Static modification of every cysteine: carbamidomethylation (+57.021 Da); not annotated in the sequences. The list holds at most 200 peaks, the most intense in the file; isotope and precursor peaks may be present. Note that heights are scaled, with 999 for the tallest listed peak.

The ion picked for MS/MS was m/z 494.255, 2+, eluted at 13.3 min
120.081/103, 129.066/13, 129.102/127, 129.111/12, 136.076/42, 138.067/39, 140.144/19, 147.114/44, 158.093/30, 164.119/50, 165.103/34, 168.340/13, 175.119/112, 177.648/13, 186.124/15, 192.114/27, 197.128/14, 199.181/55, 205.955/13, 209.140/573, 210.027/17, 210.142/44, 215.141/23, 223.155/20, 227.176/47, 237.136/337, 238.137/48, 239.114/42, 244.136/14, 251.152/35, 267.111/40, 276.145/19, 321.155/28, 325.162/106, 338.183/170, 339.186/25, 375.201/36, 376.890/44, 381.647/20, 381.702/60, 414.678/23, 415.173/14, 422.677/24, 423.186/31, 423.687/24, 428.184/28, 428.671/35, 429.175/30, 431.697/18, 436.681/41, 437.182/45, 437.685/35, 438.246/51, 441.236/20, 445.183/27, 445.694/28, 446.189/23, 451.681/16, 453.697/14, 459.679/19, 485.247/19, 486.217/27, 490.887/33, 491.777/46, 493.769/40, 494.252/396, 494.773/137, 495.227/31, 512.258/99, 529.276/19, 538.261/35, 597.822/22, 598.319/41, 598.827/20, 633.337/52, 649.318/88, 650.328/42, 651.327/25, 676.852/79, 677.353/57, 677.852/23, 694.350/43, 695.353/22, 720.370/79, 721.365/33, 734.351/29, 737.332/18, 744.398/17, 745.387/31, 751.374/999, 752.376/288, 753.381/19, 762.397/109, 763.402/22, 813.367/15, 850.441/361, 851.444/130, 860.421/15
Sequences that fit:
* HVGGVAEYR	99%
Backbone bonds with an ion: 6 of 8
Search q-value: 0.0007
Neutral mass: 986.495 Da
Residues the ladder does not order: G4-V5, A6-E7
Fragment annotation: 751.374 -> y7, 209.140 -> a2, 494.252 -> parent++, 850.441 -> y8, 237.136 -> b2, 752.376 -> y7 13C, 338.183 -> y2, 851.444 -> y8 13C, 175.119 -> y1, 238.137 -> b2 13C, 210.142 -> a2 13C, 694.350 -> y6, 136.076 -> Y immonium, 538.261 -> y4, 158.093 -> y1-NH3, 734.351 -> y7-NH3, 321.155 -> y2-NH3, 339.186 -> y2 13C, 695.353 -> y6 13C, 753.381 -> y7 13C2, 276.145 -> b3-H2O, 485.247 -> parent-H2O++

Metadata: Cleavage enzyme: trypsin. The fragmentation method was HCD, and the measurements were made on LTQ Orbitrap Elite.